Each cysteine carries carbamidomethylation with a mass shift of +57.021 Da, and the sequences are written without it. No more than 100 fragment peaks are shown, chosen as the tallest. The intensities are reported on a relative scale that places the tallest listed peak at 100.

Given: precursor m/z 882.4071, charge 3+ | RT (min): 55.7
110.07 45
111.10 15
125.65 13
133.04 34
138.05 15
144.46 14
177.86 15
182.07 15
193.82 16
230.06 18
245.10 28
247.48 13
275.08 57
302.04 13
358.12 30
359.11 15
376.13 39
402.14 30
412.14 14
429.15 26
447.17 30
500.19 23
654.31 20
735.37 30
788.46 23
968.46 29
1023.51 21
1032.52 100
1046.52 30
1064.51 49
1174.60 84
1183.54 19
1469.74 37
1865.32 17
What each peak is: 788.46: y7 | 1174.60: y11 | 1469.74: y14 +GTH | 1064.51: y19²⁺ | 275.08: b2 +CN | 376.13: b3 +T | 447.17: b4 +A | 1032.52: y19-CH4SO²⁺ | 358.12: b3-H2O | 429.15: b4-H2O | 500.19: b5-H2O | 133.04: a1 | 245.10: PM[+15.9949] internal | 110.07: immonium H
Call: CNTAAPM[+15.9949]WLN[+0.9840]GTHPSSDEGIVSRK
ID confidence: 90%
Modifications: oxidation on M7 and deamidation on N10
Chemical formula: C110H173N33O39S2
Theoretical neutral mass: 2644.2010 Da
Mass error: -0.6 ppm
Matched intensity: 62%
Bonds covered: 7 of 23
From protein: Uromodulin (UMOD, P07911)

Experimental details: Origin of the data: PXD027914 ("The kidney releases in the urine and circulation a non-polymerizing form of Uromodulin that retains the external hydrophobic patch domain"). The biological source of the sample is Homo sapiens. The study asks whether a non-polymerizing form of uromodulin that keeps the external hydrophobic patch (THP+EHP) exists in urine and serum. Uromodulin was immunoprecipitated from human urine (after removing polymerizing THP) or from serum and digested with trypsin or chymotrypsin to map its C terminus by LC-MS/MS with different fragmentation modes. Recorded for this sample: material: urine; method: Orbitrap Exploris 480, FAIMS 3 compensation voltages, 180 min gradient. Peptides were produced with trypsin as the protease. Fragmentation was carried out by HCD.